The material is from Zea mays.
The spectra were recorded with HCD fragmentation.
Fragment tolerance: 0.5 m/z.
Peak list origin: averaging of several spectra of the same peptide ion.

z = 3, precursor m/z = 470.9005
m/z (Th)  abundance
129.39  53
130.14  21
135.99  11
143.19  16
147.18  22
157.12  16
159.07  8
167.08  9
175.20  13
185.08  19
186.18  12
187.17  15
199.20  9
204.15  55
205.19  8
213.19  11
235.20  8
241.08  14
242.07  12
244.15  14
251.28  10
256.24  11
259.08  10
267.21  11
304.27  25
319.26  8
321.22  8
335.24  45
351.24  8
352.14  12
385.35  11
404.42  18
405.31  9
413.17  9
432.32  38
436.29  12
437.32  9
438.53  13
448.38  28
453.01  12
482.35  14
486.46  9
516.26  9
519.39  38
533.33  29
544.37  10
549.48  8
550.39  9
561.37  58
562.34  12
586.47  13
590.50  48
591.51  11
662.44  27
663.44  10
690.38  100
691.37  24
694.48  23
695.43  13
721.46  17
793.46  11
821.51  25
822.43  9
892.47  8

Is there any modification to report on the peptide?
No modification to report.

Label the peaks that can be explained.
147.18,y1 +K
204.15,y2 +G
335.24,y3 +M
448.38,y4 +L
519.39,y5 +A
590.50,y6 +A
721.46,y7 +M
304.27,b2 +RF
432.32,b3 +Q
561.37,b4 +E
690.38,b5 +E
821.51,b6 +M
892.47,b7 +A
482.35,b8++ +A
130.14,y1-NH3
187.17,y2-NH3
544.37,b4-NH3
533.33,a4
662.44,a5
562.34,b4 isotope
591.51,y6 isotope
691.37,b5 isotope
822.43,b6 isotope

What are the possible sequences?
RFQEEMAALMGK - 99%

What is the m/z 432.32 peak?
Peak m/z 432.32 -> b3: the first 3 residues (RFQ), charge 1+.

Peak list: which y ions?
y1, y2, y3, y4, y5, y6 and y7.

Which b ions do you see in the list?
b2, b3, b4, b5, b6, b7 and b8.